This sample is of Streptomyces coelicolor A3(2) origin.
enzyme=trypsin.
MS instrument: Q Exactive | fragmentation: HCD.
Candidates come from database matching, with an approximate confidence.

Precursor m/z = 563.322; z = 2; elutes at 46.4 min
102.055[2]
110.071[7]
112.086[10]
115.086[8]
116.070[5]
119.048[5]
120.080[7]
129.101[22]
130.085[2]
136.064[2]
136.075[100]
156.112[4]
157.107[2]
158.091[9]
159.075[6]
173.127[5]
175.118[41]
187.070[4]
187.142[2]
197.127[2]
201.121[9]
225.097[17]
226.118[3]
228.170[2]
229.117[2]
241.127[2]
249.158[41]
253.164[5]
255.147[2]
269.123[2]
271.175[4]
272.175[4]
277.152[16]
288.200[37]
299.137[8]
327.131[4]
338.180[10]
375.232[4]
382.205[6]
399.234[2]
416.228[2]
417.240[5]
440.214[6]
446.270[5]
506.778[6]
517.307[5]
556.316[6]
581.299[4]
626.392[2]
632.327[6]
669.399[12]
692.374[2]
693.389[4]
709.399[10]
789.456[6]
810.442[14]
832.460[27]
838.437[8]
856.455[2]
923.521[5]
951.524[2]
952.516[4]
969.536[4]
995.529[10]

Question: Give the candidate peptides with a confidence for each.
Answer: LYYLRELR [high, 99%]

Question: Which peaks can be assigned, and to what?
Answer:
ion	m/z
immonium E	102.055
immonium R-NH3	112.086
immonium Y	136.075
y1-H2O	157.107
y1-NH3	158.091
y1	175.118
a2	249.158
y2-NH3	271.175
b2	277.152
y2	288.200
YY-CO internal	299.137
YY internal	327.131
y3-H2O	399.234
y3	417.240
b3	440.214
y7++	506.778
y4-NH3	556.316
y5-NH3	669.399
b5-NH3	692.374
b5	709.399
a6	810.442
y6-NH3	832.460
b6	838.437
a7	923.521
b7	951.524
y7-NH3	995.529

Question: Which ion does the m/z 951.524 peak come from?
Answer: The identity of the m/z 951.524 peak is b7: the first 7 residues (LYYLREL), charge 1+.

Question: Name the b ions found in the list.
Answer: b2, b3, b5, b6 and b7.